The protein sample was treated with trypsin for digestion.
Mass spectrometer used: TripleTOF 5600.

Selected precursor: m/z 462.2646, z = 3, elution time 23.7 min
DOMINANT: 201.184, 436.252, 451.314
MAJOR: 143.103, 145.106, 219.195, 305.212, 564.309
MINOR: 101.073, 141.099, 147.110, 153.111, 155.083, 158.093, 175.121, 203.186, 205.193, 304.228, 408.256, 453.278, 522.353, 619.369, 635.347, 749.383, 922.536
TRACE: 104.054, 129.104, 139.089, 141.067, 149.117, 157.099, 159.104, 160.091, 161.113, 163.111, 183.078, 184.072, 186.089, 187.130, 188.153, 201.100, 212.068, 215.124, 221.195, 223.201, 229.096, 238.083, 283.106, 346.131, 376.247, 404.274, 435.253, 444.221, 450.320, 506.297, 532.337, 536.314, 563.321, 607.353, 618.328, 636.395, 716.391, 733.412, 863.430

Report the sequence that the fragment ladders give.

Precursor neutral mass is 1383.772 Da (m/z 462.2646, charge state 3+).

y ions read from the C-terminal end; the starting point is water plus a proton (19.018):
y1 451.314: +432.296 = K(+304.21)
y2 522.353: +71.039 = A
y3 636.395: +114.042 = N
Remainder from the last y ion to MH+: 748.38 = a gap that this step does not resolve

b series, read from the N-terminus, beginning at a proton (1.007):
b1 436.252: +435.245 = M with the terminal +304.21
b2 564.309: +128.057 = Q
b3 635.347: +71.038 = A
b4 749.383: +114.036 = N
b5 863.430: +114.047 = N
Remaining mass between the last b ion and MH+ - H2O: 503.34 = tentatively A + K(+304.21), order unknown

The peptide assignment is (+304.21)-MQANNAK(+304.21), for which the calculated mass is 1383.775 Da.

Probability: 98%
Identified fragments:
immonium M 104.054
cleaved tag 305.212
a1 408.256
b1 436.252
y1 451.314
y2 522.353
a2 536.314
b2 564.309
a3 607.353
y3-NH3 619.369
b3 635.347
y3 636.395
y4-NH3 733.412
b4 749.383
b5 863.430